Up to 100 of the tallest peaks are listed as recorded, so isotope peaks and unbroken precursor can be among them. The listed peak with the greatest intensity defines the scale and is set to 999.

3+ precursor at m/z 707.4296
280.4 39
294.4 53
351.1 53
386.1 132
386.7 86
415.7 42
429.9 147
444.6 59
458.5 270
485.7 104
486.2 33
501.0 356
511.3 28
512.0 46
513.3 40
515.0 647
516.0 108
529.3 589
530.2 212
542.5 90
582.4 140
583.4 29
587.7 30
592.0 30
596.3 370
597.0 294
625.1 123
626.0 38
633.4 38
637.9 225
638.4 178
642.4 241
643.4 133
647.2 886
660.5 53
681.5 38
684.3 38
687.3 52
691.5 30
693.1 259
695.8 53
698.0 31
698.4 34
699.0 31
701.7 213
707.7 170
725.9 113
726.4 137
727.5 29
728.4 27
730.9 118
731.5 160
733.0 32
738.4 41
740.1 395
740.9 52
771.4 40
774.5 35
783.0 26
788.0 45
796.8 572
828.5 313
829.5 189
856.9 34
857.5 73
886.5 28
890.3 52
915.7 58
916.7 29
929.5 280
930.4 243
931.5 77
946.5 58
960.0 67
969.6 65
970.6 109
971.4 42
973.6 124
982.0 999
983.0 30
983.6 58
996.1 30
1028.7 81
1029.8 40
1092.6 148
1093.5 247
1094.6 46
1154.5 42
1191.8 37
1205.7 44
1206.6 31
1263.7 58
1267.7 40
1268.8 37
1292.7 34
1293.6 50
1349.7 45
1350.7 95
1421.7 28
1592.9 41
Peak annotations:
529.3,y5+
642.4,y6+ +L
828.5,y7+ +W
929.5,y8+ +T
1092.6,y9+ +Y
1205.7,y10+ +L
1349.7,y12+ +SG
386.7,b3++ +(tmt)-K(tmt)LA
429.9,b4++ +S
458.5,b5++ +G
1028.7,b6+ +L
515.0,b6++
1191.8,b7+ +Y
596.3,b7++
1292.7,b8+ +T
647.2,b8++
740.1,b9++ +W
796.8,b10++ +L
973.6,b14++
511.3,y5-H2O+
637.9,b8-H2O++
730.9,b9-H2O++
701.7,prec-H2O+++
530.2,y5+ iso1
643.4,y6+ iso1
829.5,y7+ iso1
1029.8,b6+ iso1
1206.6,y10+ iso1
Candidate: (tmt)-K(tmt)LASGLYTWLPTGVR (confidence 0.99)
Modified residues: a TMT 6/10/11-plex tag on the N-terminus and a TMT 6/10/11-plex tag on K1; Calculated mass: 2119.2559 Da; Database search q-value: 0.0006; From protein: Proline--tRNA ligase (proS, Q8X8W2); Precursor neutral mass: 2119.267 Da; Order taken from the database: K1-A3, P11-V14

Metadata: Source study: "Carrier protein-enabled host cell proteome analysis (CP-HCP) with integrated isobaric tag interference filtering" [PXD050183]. Source organism: Escherichia coli. Conditions of this sample: strain: DH5-alpha; material: cell lysate digest; medium: LB broth. Peptides were generated by digestion with trypsin. Mass spectrometer Orbitrap Fusion, fragmentation CID. Fragments were measured at unit resolution, so match them within 0.5 m/z.